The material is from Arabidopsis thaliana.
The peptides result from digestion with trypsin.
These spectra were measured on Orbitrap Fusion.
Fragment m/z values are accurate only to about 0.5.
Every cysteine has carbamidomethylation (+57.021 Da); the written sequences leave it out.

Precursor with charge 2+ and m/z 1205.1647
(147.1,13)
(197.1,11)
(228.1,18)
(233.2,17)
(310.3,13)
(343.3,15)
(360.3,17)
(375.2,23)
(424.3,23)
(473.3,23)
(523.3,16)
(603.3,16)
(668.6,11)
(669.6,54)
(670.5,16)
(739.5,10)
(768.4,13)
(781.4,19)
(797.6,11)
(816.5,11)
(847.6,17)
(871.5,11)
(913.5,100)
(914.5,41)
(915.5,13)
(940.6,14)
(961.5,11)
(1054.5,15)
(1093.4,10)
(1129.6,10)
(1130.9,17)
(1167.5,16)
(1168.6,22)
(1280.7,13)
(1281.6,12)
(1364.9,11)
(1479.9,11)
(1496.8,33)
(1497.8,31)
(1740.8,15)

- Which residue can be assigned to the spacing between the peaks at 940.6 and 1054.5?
  With a residue mass of 114.0, asparagine (N) matches the gap of 113.9.

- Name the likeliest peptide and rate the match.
  IFNLDLSHNLLTDPFPVLNVK
Confidence in the match: near certain

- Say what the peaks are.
  147.1: y1 +K; 360.3: y3 +NV; 473.3: y4 +L; 669.6: y6 +PV; 816.5: y7 +F; 913.5: y8 +P; 1129.6: y10 +TD; 847.6: y15++; 961.5: y17++ +DL; 375.2: b3 +IFN; 603.3: b5 +LD; 940.6: b8 +LSH; 1054.5: b9 +N; 1167.5: b10 +L; 1280.7: b11 +L; 1496.8: b13 +TD; 797.6: b14++ +P; 1740.8: b15 +F; 228.1: y2-H2O; 343.3: y3-NH3; 233.2: a2; 670.5: y6 M+1; 914.5: y8 M+1; 1281.6: b11 M+1; 1497.8: b13 M+1

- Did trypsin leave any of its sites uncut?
  The peptide contains none.